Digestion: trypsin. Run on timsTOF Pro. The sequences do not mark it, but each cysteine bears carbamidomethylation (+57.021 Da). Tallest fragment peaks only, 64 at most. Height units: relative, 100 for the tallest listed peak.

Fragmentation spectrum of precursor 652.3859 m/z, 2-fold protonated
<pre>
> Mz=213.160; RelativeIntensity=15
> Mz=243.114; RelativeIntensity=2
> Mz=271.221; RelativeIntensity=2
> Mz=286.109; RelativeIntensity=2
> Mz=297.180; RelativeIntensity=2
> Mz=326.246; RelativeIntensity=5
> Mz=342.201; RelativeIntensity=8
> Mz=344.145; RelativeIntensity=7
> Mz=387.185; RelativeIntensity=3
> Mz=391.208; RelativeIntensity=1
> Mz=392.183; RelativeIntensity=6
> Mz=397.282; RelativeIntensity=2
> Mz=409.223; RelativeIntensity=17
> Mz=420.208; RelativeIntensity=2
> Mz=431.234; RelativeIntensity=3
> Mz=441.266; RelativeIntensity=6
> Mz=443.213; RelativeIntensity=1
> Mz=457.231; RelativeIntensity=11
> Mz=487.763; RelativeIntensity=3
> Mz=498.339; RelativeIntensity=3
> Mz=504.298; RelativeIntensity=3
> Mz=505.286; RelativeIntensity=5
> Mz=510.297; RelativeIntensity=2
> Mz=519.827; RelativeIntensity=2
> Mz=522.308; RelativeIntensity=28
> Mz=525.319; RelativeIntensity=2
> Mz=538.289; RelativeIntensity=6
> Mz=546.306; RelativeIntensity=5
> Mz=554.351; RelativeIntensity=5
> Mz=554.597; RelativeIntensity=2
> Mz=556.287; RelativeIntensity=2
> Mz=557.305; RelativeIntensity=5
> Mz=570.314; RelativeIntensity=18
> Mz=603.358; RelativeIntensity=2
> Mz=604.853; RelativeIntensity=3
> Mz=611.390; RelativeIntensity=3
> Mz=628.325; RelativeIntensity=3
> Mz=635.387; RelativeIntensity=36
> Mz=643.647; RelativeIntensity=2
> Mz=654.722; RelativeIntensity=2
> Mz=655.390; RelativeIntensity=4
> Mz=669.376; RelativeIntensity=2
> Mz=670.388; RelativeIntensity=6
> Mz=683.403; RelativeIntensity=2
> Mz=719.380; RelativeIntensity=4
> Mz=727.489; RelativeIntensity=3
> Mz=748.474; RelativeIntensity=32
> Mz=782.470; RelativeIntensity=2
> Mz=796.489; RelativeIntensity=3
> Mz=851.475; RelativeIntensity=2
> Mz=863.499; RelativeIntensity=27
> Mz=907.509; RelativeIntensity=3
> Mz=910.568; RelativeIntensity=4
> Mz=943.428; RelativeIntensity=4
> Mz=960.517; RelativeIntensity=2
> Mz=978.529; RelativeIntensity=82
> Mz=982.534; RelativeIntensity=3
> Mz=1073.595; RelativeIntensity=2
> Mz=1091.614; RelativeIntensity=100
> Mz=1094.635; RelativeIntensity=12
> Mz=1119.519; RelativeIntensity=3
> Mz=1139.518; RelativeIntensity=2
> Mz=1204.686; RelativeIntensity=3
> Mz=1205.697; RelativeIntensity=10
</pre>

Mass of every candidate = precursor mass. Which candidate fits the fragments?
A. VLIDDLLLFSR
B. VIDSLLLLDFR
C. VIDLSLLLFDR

Select A (VLIDDLLLFSR).

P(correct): 0.99
Peaks accounted for: 1091.614 -> y9+ | 978.529 -> y8+ | 635.387 -> y5+ | 748.474 -> y6+ | 522.308 -> y4+ | 863.499 -> y7+ | 409.223 -> y3+ | 213.160 -> b2+ | 457.231 -> internal-LIDD | 342.201 -> internal-LID | 344.145 -> internal-IDD | 441.266 -> b4+ | 538.289 -> b5-H2O+ | 326.246 -> b3+ | 505.286 -> y4-NH3+ | 546.306 -> y9++ | 1204.686 -> y10+ | 504.298 -> y4-H2O+ | 556.287 -> b5+ | 669.376 -> b6+ | 782.470 -> b7+ | 1073.595 -> y9-H2O+ | 960.517 -> y8-H2O+ | 391.208 -> y3-H2O+